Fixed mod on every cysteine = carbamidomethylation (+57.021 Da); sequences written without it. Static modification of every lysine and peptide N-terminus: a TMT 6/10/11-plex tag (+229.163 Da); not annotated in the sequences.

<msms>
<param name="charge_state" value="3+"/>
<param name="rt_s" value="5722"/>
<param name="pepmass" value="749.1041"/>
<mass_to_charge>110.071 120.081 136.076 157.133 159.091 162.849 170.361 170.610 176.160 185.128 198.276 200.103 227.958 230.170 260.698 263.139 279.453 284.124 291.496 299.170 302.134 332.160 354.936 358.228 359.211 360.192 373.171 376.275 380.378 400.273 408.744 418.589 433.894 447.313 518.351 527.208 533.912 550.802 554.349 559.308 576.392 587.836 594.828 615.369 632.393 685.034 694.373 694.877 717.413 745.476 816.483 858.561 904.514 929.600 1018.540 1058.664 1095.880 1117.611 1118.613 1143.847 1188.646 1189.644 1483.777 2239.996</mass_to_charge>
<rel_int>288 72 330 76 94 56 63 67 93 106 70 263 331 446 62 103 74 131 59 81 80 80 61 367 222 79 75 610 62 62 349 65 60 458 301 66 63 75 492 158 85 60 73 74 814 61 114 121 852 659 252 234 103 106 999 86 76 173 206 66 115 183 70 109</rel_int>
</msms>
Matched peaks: 376.275 -> y1, 447.313 -> y2, 518.351 -> y3, 632.393 -> y4, 745.476 -> y5, 858.561 -> y6, 929.600 -> y7, 358.228 -> b1, 554.349 -> b3, 717.413 -> b4, 816.483 -> b5, 1018.540 -> b7, 1117.611 -> b8, 1188.646 -> b9, 615.369 -> y4-17, 157.133 -> internal-AI-28, 185.128 -> internal-AI, 200.103 -> internal-AQ, 263.139 -> internal-VY, 284.124 -> internal-VSD-18, 299.170 -> internal-VAQ, 302.134 -> internal-VSD, 360.192 -> internal-PVY, 373.171 -> internal-SDVA, 136.076 -> Imm-Y, 230.170 -> intact tag, 1118.613 -> b8 13C
Call: QPVYVSDVAQAIINAAK - 0.99
PTMs: only the fixed ones; Chemical formula: C96[13C]8H171N23[15N]2O29; Theoretical neutral mass: 2244.2884 Da; Error: +0.9 ppm; Backbone bonds with an ion: 14 of 16; Measured neutral mass: 2244.290 Da

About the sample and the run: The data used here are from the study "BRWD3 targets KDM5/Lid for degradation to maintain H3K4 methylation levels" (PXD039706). In terms of species, the sample is from Drosophila melanogaster. Recorded for this sample: material: embryos; time: 18-24 h after egg laying; extract: anti-HA immunoprecipitation; mixed conditions: BRWD3-HA IP and Oregon-R control IP, 3 replicates each. Cleavage enzyme: trypsin. Acquired on Orbitrap Fusion with HCD.